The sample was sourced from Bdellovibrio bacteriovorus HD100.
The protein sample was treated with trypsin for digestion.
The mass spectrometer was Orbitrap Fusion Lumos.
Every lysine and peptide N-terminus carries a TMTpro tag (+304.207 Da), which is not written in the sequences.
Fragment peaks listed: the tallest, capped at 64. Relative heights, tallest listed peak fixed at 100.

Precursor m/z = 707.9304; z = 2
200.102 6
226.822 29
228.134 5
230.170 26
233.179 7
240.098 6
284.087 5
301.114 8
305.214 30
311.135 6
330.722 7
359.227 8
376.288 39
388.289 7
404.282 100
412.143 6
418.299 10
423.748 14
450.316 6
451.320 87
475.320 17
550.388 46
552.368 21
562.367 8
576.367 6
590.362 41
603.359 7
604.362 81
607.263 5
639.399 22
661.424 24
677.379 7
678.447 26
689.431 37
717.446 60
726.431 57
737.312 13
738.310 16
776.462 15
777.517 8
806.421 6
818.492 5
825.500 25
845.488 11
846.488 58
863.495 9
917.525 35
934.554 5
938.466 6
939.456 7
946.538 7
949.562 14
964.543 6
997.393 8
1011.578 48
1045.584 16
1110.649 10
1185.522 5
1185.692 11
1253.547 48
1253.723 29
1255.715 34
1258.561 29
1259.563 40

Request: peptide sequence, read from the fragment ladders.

The precursor at m/z 707.9304, charge 2+, has a neutral mass of 1413.846 Da.

Reading the y ions from the C-terminus, with water plus a proton (19.018) as the start:
y1 451.320: +432.302 = K(+304.21)
y2 552.368: +101.048 = T
y3 639.399: +87.031 = S
y4 726.431: +87.032 = S
y5 825.500: +99.069 = V
y6 1011.578: +186.078 = W
The gap from the last y ion to the whole peptide (MH+) is 403.28, which corresponds to V with the terminal +304.21

b series, N-terminal residue first, counted from a proton (1.007):
b1 404.282: +403.275 = V with the terminal +304.21
b2 590.362: +186.080 = W
b3 689.431: +99.069 = V
b4 776.462: +87.031 = S
b5 863.495: +87.033 = S
b6 964.543: +101.048 = T
The last b ion falls 432.30 short of MH+ minus water, which corresponds to K(+304.21)

matched_peptide = VWVSSTK; calculated_mass = 1413.848 Da.

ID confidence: very high
Fragment ions: 451.320 is y1 +K | 552.368 is y2 +T | 639.399 is y3 +S | 726.431 is y4 +S | 825.500 is y5 +V | 1011.578 is y6 +W | 404.282 is b1 +V | 590.362 is b2 +W | 689.431 is b3 +V | 776.462 is b4 +S | 863.495 is b5 +S | 964.543 is b6 +T | 845.488 is b5-H2O | 946.538 is b6-H2O | 376.288 is a1 | 562.367 is a2 | 305.214 is cleaved tag
Probably mixed in: VAEIEAQQGDVQVK [z=3] - 475.320 is b2 | 550.388 is y2 | 604.362 is b3 | 678.447 is y3 | 717.446 is b4 | 777.517 is y4 | 846.488 is b5 | 917.525 is b6 | 949.562 is y6 | 1045.584 is b7